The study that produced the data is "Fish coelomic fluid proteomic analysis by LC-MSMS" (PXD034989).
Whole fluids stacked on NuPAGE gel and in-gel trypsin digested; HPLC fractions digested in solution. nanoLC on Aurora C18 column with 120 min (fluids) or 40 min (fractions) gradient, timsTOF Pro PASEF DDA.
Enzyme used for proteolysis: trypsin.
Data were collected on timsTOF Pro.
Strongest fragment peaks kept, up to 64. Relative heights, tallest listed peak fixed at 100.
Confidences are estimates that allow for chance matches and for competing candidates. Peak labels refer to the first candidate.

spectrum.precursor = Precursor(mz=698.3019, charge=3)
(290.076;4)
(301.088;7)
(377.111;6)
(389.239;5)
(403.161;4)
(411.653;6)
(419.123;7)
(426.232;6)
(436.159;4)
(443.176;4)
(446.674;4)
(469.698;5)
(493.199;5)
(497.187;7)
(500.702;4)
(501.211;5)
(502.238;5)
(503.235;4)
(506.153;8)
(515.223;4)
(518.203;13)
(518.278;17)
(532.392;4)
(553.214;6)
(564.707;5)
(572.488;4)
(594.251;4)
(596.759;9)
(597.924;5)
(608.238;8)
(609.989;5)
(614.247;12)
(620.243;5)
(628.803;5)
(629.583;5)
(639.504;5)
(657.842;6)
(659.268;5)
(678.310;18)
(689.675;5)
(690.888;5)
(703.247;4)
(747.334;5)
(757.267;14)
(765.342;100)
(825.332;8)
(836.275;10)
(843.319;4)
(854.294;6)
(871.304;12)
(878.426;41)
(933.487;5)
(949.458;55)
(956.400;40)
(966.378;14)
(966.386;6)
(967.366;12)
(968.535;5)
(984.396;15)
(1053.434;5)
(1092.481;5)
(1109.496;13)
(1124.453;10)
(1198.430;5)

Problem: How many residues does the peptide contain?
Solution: 17 residues.

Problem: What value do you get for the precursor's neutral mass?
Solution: From (m/z − 1.00728) × 3 we get 2091.884 Da.

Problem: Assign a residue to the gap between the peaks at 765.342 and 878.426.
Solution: That is a gap of 113.084, so it matches leucine or isoleucine (L/I) (residue mass 113.084).

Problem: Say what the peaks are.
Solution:
389.239 → y3 +ELK
518.278 → y4 +E
678.310 → y5 +C[+57.0215]
765.342 → y6 +S
878.426 → y7 +L
949.458 → y8 +A
1109.496 → y9 +C[+57.0215]
757.267 → b6
871.304 → b7 +N
436.159 → b7 2+
984.396 → b8 +L
608.238 → b10 2+ +C[+57.0215]A
747.334 → y6-H2O
1092.481 → y9-NH3
854.294 → b7-NH3
966.386 → b8-H2O
967.366 → b8-NH3
1198.430 → b10-NH3
843.319 → a7
956.400 → a8
377.111 → int. SC[+57.0215]E
419.123 → int. C[+57.0215]EE
506.153 → int. SC[+57.0215]EE
553.214 → int. WHDN

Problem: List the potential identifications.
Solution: GTC[+57.0215]WHDNLC[+57.0215]ALSC[+57.0215]EELK
Posterior probability: 0.99
Other contenders: none found

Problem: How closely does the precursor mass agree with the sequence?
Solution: m/z (calc) = 698.3010; error = +1.3 ppm.

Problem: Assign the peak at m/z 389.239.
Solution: m/z 389.239 is due to y3, that is, the last 3 residues (ELK), charge 1+.

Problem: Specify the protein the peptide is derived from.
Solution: TNFR-Cys domain-containing protein (LOC110506163, A0A8L0DQ58, Oncorhynchus mykiss), residues 182 to 198 (shared; other genes: 4).